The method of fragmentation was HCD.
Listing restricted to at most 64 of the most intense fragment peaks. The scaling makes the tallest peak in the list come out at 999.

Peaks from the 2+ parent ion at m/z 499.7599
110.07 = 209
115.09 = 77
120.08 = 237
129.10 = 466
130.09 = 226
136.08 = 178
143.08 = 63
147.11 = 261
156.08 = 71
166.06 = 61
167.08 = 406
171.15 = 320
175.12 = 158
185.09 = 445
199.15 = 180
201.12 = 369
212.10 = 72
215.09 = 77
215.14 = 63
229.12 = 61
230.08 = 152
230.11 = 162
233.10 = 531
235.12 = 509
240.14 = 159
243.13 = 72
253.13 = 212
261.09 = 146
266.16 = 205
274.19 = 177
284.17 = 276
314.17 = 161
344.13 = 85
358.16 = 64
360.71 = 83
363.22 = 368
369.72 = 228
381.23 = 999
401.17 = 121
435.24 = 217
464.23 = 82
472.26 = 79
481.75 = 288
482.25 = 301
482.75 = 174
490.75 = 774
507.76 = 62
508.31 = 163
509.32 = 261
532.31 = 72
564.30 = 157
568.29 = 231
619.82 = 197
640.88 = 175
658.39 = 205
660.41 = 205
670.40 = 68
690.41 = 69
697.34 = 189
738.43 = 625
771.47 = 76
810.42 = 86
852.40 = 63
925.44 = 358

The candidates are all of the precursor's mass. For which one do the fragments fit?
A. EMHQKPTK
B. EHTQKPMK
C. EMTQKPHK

C (EMTQKPHK).

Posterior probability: 0.99
Fragment annotation:
381.23  y3
490.75  precursor-H2O^2
738.43  y6
233.10  a2
129.10  y1-H2O
363.22  y3-H2O
284.17  y2
509.32  y4
147.11  y1
369.72  y6^2
130.09  y1-NH3
435.24  y7^2
110.07  immonium H
266.16  y2-H2O
697.34  b6-H2O
261.09  b2
344.13  b3-H2O
360.71  y6-H2O^2